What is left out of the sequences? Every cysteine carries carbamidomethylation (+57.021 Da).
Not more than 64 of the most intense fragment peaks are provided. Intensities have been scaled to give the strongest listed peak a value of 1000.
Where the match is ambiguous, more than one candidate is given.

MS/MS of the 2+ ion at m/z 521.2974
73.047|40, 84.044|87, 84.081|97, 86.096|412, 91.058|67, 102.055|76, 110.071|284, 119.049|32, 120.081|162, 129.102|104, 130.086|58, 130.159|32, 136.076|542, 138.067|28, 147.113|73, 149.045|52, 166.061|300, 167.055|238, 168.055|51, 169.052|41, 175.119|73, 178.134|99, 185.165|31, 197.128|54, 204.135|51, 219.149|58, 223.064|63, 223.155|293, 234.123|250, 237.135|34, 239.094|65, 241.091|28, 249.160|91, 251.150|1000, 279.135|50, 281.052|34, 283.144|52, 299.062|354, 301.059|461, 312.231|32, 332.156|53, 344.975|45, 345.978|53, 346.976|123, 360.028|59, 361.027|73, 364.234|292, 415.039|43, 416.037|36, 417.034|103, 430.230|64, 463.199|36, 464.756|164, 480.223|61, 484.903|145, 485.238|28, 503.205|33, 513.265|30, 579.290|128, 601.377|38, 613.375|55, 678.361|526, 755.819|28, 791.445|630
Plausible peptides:
  LHIVVMSSR 99%
Modifications: none
Bonds covered: 6 of 8
Protein match: Early nodulin-like protein 13 (ENODL13, Q8LC95)
Position in protein: 122-130
Neutral mass: 1040.580 Da
Residues whose order the peaks leave open: M6-S8
Peak labels: 86.096 [Imm-L/I] | 110.071 [Imm-H] | 175.119 [y1] | 223.155 [a2] | 251.150 [b2] | 312.231 [int(IVV)] | 332.156 [y3-NH3] | 364.234 [b3] | 463.199 [y4-NH3] | 464.756 [y8²⁺] | 480.223 [y4] | 579.290 [y5] | 678.361 [y6] | 791.445 [y7]

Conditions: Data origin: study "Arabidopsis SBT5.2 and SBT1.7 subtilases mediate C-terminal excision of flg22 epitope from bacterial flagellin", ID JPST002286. Conditions of this sample: organism: Arabidopsis thaliana; strain: Columbia; material: native 2D gel piece of submerged culture medium; genotype: wild type; medium: B5 liquid medium with 1% sucrose; extract: in-gel Lys-C/trypsin digest; in-gel activity: highest active spot. Peptides were produced with trypsin as the protease. Spectra from Q Exactive, fragmentation method HCD.